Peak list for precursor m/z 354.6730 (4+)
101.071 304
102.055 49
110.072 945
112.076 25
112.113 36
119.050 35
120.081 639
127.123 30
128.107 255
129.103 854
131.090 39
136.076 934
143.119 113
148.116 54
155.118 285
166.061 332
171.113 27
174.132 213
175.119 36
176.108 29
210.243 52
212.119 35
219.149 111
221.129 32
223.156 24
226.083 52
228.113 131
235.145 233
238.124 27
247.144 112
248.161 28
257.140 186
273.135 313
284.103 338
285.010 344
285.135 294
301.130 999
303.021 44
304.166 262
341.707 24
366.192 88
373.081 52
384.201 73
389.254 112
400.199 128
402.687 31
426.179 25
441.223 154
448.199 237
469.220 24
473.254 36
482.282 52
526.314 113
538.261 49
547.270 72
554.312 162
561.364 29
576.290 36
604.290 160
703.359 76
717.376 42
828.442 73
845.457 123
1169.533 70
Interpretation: VFHLDHEDFTR
Conf.: confident, 99%
Alternatives: none close
Modified residues: none
Mass error: -0.0 ppm
Intensity explained: 21%
Cleavages seen: 6 of 10
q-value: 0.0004
Taxon: Bacillus subtilis
Residues whose order the peaks leave open: V1-F2, L4-D5, H6-E7, F9-T10
Peak annotations: Imm-E = 102.055 | Imm-H = 110.072 | Imm-F = 120.081 | y1 = 175.119 | y3 2+ = 212.119 | a2 = 219.149 | b2 = 247.144 | b3-H2O = 366.192 | b3 = 384.201 | y6 2+ = 402.687 | y4 = 538.261 | y9 = 1169.533

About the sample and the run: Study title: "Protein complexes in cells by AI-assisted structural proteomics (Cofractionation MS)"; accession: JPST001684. This one is from Bacillus subtilis subsp. subtilis str. 168. The sample: strain: 168. Enzyme used for proteolysis: trypsin. The instrument in this experiment was Q Exactive.